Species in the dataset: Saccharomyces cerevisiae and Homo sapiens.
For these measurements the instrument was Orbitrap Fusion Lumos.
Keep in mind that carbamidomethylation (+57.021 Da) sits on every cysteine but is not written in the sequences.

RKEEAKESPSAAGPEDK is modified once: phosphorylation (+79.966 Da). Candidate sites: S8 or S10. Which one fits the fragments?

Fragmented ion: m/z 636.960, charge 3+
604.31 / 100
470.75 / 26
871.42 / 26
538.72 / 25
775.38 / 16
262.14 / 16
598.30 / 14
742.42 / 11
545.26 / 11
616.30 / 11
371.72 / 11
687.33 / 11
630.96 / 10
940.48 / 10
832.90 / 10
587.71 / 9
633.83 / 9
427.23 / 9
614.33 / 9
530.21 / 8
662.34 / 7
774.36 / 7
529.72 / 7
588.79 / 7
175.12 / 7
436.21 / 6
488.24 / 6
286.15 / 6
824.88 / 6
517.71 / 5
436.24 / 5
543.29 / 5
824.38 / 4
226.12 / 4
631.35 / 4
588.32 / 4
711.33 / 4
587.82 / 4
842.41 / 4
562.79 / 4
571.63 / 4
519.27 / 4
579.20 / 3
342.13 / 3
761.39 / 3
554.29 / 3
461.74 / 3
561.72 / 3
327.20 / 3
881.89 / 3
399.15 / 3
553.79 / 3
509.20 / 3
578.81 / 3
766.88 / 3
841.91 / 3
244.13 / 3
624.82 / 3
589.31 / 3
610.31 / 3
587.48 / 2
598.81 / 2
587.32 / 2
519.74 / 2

Ion(s) y9++ at 436.21, y8 at 774.36 and y9 at 871.42: match for S8, no match for S10. Answer: S8 (RKEEAKES[+79.9663]PSAAGPEDK).

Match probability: 99%
Identified fragments:
internal AGP	226.12
y2-H2O	244.13
y2	262.14
internal PED	342.13
b6++	371.72
internal GPED	399.15
b7-H2O++	427.23
y9++	436.21
b7++	436.24
b8-H3PO4++	470.75
y4	488.24
b9-H3PO4++	519.27
b8++	519.74
b4	543.29
y5	545.26
b10-H3PO4++	562.79
precursor-H3PO4+++	604.31
b5	614.33
y6	616.30
precursor-H2O+++	630.96
b12-H3PO4++	633.83
b13-H3PO4++	662.34
y7	687.33
b13++	711.33
b6	742.42
y8	774.36
b15-H3PO4++	775.38
b15++	824.38
b15++ 13C	824.88
b16-H3PO4++	832.90
y9	871.42
b16++	881.89
b8-H3PO4	940.48